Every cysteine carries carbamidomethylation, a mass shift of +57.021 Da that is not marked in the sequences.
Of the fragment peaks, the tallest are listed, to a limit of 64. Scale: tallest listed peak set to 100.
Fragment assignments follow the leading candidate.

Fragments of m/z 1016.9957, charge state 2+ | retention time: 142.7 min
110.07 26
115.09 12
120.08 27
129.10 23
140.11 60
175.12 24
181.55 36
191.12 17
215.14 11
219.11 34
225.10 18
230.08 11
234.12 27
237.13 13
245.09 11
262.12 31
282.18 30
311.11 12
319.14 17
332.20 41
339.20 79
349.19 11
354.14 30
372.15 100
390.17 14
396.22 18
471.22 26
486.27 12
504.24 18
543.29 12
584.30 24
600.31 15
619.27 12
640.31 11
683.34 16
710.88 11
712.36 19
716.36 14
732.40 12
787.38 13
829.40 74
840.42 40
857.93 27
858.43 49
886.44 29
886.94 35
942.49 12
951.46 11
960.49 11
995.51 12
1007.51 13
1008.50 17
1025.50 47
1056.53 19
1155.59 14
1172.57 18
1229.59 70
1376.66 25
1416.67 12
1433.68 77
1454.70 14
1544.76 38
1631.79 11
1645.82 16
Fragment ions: y3 +HSE 372.15 | y4 +V 471.22 | y5 +L 584.30 | y7 +GA 712.36 | y9 +GA 840.42 | y11 +GQ 1025.50 | y12 +F 1172.57 | y13 +G 1229.59 | y14 +F 1376.66 | y15 +G 1433.68 | y17^2+ +PK[+56.0262] 857.93 | y18^2+ +G 886.44 | b2 +NF 262.12 | b3 +G 319.14 | b5 +PK[+56.0262] 600.31 | y3-18 354.14 | y10-17 951.46 | b2-17 245.09 | b6-17 640.31 | b7-17 787.38 | b16-18 1544.76 | a2 234.12 | int(HS) 225.10 | int(VH) 237.13 | int(PK[+56.0262]) 282.18 | int(GPK[+56.0262]) 339.20 | int(GPK[+56.0262]G) 396.22 | int(FGPK[+56.0262]) 486.27 | int(PK[+56.0262]GFG) 543.29 | imm. H 110.07 | imm. F 120.08 | y17^2+ isotope 858.43 | y18^2+ isotope 886.94
Interpretation: NFGPK[+56.0262]GFGFGQGAGALVHSE
Match probability: 90%
Modified residues: propionylation on K5
Bonds covered: 12 of 19
Protein match: Cysteine and glycine-rich protein 1 (CSRP1, P21291)
Species: Homo sapiens
Observed mass: 2031.977 Da

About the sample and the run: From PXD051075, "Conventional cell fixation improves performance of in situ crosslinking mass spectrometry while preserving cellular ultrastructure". Species listed for the study: Escherichia coli and Homo sapiens. Sample details: strain: A549; material: cells; treatment: 4% formaldehyde fixation; dose: 1 mM labeling reagent; time: 30 min labeling; medium: Ham's F-12K with 10% FBS. Peptides were produced with trypsin as the protease. Acquisition details: instrument Orbitrap Eclipse, fragmentation HCD.